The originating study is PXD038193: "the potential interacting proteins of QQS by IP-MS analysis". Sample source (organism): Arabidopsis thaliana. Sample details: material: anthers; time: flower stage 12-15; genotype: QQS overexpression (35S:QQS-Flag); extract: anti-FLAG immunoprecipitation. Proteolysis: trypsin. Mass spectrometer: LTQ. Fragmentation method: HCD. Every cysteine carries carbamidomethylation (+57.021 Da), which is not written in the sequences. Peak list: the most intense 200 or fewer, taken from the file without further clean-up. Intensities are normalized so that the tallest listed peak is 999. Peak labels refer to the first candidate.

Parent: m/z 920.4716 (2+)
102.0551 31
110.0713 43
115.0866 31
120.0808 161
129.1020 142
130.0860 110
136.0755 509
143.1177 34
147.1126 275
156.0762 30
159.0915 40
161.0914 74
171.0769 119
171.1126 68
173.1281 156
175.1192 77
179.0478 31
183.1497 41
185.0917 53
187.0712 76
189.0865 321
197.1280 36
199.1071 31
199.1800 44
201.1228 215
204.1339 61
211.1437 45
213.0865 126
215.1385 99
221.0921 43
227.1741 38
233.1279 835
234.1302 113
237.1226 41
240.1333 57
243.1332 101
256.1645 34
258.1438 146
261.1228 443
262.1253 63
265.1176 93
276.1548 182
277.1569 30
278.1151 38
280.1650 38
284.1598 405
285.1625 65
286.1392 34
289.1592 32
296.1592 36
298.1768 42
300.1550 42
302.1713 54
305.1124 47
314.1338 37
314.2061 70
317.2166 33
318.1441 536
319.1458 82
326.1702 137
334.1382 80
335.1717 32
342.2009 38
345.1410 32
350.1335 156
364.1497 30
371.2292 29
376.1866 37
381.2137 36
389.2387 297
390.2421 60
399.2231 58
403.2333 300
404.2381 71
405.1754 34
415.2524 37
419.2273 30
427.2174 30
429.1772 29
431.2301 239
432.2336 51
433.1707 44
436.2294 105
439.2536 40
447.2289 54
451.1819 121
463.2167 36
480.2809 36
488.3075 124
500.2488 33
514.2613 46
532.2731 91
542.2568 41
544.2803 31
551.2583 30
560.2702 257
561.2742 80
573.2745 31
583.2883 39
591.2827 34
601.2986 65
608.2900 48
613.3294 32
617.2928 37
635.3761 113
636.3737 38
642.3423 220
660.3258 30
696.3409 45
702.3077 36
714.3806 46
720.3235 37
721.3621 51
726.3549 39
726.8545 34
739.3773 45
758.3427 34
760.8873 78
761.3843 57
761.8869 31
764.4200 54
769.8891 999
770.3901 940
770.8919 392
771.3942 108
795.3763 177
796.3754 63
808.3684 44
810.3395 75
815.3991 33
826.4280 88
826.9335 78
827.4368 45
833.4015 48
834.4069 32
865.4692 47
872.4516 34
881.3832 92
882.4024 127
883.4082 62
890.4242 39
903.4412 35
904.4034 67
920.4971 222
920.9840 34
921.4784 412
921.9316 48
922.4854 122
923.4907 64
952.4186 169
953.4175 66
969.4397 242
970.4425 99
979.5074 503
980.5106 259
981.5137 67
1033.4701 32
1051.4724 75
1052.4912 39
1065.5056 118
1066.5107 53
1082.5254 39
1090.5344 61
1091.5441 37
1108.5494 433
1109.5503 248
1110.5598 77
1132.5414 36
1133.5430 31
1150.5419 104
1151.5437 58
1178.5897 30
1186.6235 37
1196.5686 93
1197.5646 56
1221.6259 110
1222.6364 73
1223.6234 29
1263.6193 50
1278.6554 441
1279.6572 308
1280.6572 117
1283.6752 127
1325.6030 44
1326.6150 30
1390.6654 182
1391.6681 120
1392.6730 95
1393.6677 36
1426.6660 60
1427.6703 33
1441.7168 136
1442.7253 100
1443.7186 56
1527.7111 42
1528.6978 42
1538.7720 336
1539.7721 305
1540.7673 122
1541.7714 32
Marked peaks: [(147.11, "y1+ +K"), (276.15, "y2+ +E"), (389.24, "y3+ +L"), (488.31, "y4+ +V"), (635.38, "y5+ +F"), (764.42, "y6+ +E"), (865.47, "y7+ +T"), (979.51, "y9+ +GG"), (1108.55, "y10+ +E"), (1221.63, "y11+ +L"), (1278.66, "y12+ +G"), (1441.72, "y13+ +Y"), (721.36, "y13++"), (1538.77, "y14+ +P"), (769.89, "y14++"), (826.43, "y15++ +I"), (189.09, "b2+ +TS"), (302.17, "b3+ +I"), (399.22, "b4+ +P"), (129.10, "y1-H2O+"), (130.09, "y1-NH3+"), (258.14, "y2-H2O+"), (371.23, "y3-H2O+"), (1090.53, "y10-H2O+"), (760.89, "y14-H2O++"), (171.08, "b2-H2O+"), (284.16, "b3-H2O+"), (381.21, "b4-H2O+"), (544.28, "b5-H2O+"), (601.30, "b6-H2O+"), (714.38, "b7-H2O+"), (161.09, "a2+"), (143.12, "int GL-CO"), (171.11, "int GL"), (173.13, "int SI-CO"), (183.15, "int IP-CO"), (187.07, "int EG"), (201.12, "int SI"), (211.14, "int IP"), (215.14, "int LE-CO"), (221.09, "int YG"), (233.13, "int PY-CO"), (243.13, "int LE"), (261.12, "int PY"), (280.17, "int SIP-H2O"), (298.18, "int SIP"), (300.16, "int GLE"), (318.14, "int PYG"), (342.20, "int VLE"), (345.14, "int EGGT"), (376.19, "int EFV"), (431.23, "int IPYG"), (463.22, "int YGLE"), (560.27, "int PYGLE"), (617.29, "int PYGLEG"), (102.06, "imm. E"), (120.08, "imm. F"), (136.08, "imm. Y"), (234.13, "int PY-CO 13C"), (262.13, "int PY 13C"), (277.16, "y2+ 13C"), (285.16, "b3-H2O+ 13C"), (319.15, "int PYG 13C"), (390.24, "y3+ 13C"), (432.23, "int IPYG 13C"), (561.27, "int PYGLE 13C"), (636.37, "y5+ 13C"), (761.38, "y14-H2O++ 13C"), (761.89, "y14-H2O++ 13C2"), (770.39, "y14++ 13C"), (770.89, "y14++ 13C2"), (771.39, "y14++ 13C3"), (826.93, "y15++ 13C"), (827.44, "y15++ 13C2"), (980.51, "y9+ 13C"), (981.51, "y9+ 13C2"), (1091.54, "y10-H2O+ 13C"), (1109.55, "y10+ 13C"), (1110.56, "y10+ 13C2"), (1222.64, "y11+ 13C"), (1279.66, "y12+ 13C"), (1280.66, "y12+ 13C2"), (1442.73, "y13+ 13C"), (1443.72, "y13+ 13C2"), (1539.77, "y14+ 13C"), (1540.77, "y14+ 13C2"), (1541.77, "y14+ 13C3")]
Top candidate: TSIPYGLEGGTEFVLEK (confident)
Matched intensity: 65%